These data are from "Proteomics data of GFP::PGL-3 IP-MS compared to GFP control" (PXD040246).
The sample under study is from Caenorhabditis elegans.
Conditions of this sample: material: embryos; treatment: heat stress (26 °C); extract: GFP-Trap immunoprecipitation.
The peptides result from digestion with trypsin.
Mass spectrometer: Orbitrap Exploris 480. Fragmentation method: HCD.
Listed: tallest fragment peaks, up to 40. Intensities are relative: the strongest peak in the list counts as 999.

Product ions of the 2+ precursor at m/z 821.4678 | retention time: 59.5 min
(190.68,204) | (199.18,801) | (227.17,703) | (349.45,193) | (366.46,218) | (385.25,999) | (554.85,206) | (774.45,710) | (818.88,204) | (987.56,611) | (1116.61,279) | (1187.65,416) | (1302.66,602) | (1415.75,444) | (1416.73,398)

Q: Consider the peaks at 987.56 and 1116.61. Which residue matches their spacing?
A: A difference of 129.05 is observed; it matches glutamate (E), residue mass 129.04.

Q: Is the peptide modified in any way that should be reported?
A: No, nothing to report.

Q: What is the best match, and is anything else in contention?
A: ILLDAENVEFIPIR (confidence 0.99)

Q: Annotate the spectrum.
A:
y3 385.25
y6 774.45
y8 987.56
y9 1116.61
y11 1302.66
y12 1415.75
b2 227.17
a2 199.18

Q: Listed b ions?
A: b2.

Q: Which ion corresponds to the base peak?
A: m/z 385.25 is assigned as y3, that is, the last 3 residues (PIR), charge 1+.

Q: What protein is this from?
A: ANK_REP_REGION domain-containing protein (CELE_F22G12.4, O45398), residues 739 to 752.